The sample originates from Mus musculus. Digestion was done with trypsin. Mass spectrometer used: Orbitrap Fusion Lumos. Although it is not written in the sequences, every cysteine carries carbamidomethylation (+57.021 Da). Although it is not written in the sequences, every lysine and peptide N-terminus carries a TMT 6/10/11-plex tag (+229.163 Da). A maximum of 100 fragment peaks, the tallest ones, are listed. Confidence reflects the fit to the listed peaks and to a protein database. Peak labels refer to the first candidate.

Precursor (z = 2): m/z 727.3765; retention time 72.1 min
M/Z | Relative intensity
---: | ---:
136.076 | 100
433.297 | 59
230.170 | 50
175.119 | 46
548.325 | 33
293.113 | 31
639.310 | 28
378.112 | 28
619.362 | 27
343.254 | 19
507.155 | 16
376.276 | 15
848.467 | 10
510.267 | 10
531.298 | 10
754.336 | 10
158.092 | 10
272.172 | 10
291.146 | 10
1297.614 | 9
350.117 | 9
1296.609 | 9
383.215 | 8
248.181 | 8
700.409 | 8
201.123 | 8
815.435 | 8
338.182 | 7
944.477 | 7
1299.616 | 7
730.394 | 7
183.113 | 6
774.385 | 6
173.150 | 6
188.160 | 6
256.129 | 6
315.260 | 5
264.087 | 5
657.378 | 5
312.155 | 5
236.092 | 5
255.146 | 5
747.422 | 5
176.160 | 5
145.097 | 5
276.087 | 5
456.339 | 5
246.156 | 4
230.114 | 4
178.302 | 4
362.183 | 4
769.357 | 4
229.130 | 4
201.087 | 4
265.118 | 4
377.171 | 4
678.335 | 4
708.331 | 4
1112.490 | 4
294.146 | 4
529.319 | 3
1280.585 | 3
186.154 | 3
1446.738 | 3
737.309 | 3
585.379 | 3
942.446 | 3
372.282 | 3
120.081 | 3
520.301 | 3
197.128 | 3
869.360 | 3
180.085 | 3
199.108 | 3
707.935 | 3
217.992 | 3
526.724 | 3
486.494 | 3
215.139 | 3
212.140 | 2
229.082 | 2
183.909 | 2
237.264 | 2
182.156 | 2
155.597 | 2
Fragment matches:
- Imm-Y, 136.076
- y1-NH3, 158.092
- y1, 175.119
- y2-NH3, 229.130
- whole tag, 230.170
- y2, 246.156
- a1, 315.260
- b1, 343.254
- b2, 456.339
- y4, 510.267
- b3, 585.379
- y5, 639.310
- b4, 700.409
- y6-NH3, 737.309
- y6, 754.336
- b5, 815.435
- y7, 869.360
- b6, 944.477
Potential peptides:
- LIEDN[Deamidated]EYTAR, probability 95%
Formula: C60[13C]4H101N14[15N]O23; Error: +5.9 ppm; Explained intensity: 39%; Precursor neutral mass: 1452.738 Da; Residues the ladder does not order: Y7-T8